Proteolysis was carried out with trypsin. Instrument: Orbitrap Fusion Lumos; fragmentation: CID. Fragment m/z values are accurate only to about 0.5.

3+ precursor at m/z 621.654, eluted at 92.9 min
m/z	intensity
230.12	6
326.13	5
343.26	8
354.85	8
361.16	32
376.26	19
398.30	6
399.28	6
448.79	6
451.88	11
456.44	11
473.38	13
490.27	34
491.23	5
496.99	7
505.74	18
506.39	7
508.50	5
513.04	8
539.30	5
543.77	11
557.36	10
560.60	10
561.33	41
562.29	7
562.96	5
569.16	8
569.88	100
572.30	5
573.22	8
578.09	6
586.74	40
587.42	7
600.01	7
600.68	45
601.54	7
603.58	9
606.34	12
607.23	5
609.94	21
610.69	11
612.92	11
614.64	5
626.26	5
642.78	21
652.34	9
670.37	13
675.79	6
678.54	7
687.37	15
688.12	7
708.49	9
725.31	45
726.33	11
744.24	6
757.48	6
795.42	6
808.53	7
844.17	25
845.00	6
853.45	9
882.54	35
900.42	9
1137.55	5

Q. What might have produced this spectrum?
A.
1. AYDYLVQNTSFANK[TMT6plex], confident, 99%

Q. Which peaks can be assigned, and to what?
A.
376.26 → y1
490.27 → y2
561.33 → y3
708.49 → y4
354.85 → y4(2+)
795.42 → y5
398.30 → y5(2+)
448.79 → y6(2+)
505.74 → y7(2+)
569.88 → y8(2+)
675.79 → y10(2+)
757.48 → y11(2+)
513.04 → b4
626.26 → b5
725.31 → b6
853.45 → b7
687.37 → b12(2+)
744.24 → b13(2+)
473.38 → y2-NH3
1137.55 → b10-H2O
642.78 → b11-H2O(2+)
491.23 → y2 isotope
562.29 → y3 isotope
726.33 → b6 isotope

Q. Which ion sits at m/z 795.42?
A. The identity of the m/z 795.42 peak is y5: the last 5 residues (SFANK), charge 1+.

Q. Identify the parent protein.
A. Tripeptidyl-peptidase 2 (TPP2, P29144), residues 507 to 520.

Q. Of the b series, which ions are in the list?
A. b4, b5, b6, b7, b12 and b13.

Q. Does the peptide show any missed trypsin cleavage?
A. None present.